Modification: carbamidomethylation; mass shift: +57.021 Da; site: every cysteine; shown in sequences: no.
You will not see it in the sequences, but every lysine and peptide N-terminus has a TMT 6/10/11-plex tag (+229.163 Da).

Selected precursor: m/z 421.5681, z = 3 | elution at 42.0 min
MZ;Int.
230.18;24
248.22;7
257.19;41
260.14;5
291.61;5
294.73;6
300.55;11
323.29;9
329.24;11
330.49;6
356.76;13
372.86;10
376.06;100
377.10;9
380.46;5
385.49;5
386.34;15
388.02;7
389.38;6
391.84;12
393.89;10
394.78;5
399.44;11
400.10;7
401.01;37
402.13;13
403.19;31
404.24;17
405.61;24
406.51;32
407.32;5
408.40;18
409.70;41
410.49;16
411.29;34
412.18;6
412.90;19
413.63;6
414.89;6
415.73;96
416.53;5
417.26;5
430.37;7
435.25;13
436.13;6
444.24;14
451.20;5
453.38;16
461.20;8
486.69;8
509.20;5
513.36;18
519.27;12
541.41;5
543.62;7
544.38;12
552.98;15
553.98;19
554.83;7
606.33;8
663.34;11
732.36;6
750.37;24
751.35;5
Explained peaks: 257.19 y2^2, 323.29 b5-H2O^2, 329.24 y4^2, 372.86 y5^2, 376.06 b6^2 or y1, 408.40 y6^2, 415.73 parent-H2O^3, 435.25 b7-H2O^2, 444.24 b7^2, 513.36 y2, 519.27 b3, 606.33 b4, 663.34 b5, 750.37 b6, 751.35 b6+i
Putative peptide: SMASGSHK
Probability correct: 0.99
PTMs: only the fixed ones
Molecular formula: C47[13C]8H93N13[15N]2O16S
Theoretical neutral mass: 1261.6855 Da
Matched intensity: 40%
Bonds covered: 6 of 7
Measured neutral mass: 1261.682 Da
Stretches of unproven order: S1-M2

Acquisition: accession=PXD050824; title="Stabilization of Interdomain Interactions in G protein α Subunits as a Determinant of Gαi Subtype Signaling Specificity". Taxonomy: Homo sapiens. The digesting enzyme was trypsin. The mass spectrometer used was Orbitrap Fusion, with CID as the fragmentation method. Fragments were measured at unit resolution, so match them within 0.5 m/z.